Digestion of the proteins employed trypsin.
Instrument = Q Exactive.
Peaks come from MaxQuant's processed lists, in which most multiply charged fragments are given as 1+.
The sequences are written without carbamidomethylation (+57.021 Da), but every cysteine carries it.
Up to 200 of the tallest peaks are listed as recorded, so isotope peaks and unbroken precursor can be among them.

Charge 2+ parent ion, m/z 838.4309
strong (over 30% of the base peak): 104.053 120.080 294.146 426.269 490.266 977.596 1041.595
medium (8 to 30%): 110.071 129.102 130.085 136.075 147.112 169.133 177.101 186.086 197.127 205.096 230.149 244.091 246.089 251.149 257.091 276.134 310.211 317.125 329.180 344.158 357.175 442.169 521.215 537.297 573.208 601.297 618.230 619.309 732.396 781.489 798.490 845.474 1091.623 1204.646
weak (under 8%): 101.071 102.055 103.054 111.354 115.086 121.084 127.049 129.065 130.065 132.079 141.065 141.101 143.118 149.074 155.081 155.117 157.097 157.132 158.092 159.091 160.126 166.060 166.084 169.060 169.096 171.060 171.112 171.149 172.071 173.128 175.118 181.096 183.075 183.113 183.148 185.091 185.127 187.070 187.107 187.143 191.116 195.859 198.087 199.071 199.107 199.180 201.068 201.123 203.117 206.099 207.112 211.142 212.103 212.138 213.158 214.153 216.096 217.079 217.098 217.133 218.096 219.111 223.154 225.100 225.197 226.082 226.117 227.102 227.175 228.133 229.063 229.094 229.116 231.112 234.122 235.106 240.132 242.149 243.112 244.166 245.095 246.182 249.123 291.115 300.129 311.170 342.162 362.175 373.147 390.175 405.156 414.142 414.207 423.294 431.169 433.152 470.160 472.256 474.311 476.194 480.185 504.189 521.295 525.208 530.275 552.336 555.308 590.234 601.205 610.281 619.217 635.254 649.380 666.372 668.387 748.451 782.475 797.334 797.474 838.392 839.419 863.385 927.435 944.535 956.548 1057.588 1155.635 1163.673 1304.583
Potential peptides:
1) GFMNANPVLLEPVM[+15.9949]K [99%]
Mods: oxidation on M14
Precursor error: -0.1 ppm
Intensity explained: 50%
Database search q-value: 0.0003
Order taken from the database: G1-F2, M3-A5, P12-V13
Annotation:
y1	147.112
y2	294.146
y4	490.266
y5	619.309
y6	732.396
y7	845.474
y8	944.535
y9	1041.595
y10	1155.635
b2	205.096
b5	521.215
b6	635.254
y1-18	129.102
y1-17	130.085
y2-64	230.149
y2-18	276.134
y4-64	426.269
y4-18	472.256
y5-64	555.308
y5-18	601.297
y9-64	977.596
b4-17	433.152
b5-17	504.189
b6-17	618.230
b9-17	927.435
a2	177.101
internal NAN	300.129
internal PVL	310.211
internal NPV	311.170
internal MNA	317.125
internal PVLL	423.294
internal MNAN	431.169
internal PVLLE	552.336
imm(E)	102.055
imm(M)	104.053
imm(F)	120.080
imm(F) 13C	121.084
b2 13C	206.099